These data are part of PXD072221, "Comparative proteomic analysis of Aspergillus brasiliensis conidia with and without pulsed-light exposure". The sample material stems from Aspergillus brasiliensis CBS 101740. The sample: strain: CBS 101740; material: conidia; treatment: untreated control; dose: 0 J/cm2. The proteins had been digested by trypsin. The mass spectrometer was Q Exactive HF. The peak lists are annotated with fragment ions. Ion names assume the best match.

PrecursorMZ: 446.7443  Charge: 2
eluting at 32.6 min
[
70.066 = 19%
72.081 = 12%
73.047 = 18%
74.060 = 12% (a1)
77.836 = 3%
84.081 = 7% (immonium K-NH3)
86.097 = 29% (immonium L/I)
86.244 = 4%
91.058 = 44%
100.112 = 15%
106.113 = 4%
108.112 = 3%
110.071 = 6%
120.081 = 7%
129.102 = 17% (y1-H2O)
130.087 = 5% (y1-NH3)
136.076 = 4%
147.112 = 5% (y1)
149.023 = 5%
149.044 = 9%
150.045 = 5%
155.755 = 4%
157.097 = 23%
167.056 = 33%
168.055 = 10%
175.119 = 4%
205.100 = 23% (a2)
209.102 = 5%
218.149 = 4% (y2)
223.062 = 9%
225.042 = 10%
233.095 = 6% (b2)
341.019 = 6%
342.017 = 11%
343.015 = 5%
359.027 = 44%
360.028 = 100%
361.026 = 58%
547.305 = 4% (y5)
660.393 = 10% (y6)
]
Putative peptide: TMIESLAK [0.95]
PTMs: none; Molecular formula: C38H69N9O13S; Calculated monoisotopic mass: 891.4736 Da; Mass error: +0.6 ppm; Cleavages seen: 4 of 7; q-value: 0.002; Source protein: Fatty acid synthase subunit alpha (ASPBRDRAFT_205359, A0A1L9UUG5); Organism: Aspergillus brasiliensis; Residues the ladder does not order: T1-M2, E4-L6